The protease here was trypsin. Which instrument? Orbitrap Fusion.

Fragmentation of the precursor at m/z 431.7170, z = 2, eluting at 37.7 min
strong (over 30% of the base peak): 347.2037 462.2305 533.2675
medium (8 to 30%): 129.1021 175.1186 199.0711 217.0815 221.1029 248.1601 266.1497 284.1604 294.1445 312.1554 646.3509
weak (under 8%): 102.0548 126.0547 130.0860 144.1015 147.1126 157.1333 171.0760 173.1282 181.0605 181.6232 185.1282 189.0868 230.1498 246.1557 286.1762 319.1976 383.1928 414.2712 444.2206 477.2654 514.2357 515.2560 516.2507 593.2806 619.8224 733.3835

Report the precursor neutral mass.
The m/z less the proton mass (1.00728), all multiplied by 2, is 861.419 Da.

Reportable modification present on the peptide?
No, none.

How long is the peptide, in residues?
It has 8 residues.

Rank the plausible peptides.
ESIADTAR, probability 99%

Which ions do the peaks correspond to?
102.0548	a1
157.1333	int IA-28
175.1186	y1
185.1282	int IA
189.0868	a2
199.0711	b2-18
217.0815	b2
246.1557	y2
312.1554	b3-18
347.2037	y3
383.1928	b4-18
444.2206	y4-18
462.2305	y4
515.2560	y5-18
533.2675	y5
646.3509	y6
733.3835	y7

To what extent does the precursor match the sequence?
Calc. m/z 431.7169, error +0.3 ppm.

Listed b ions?
b2.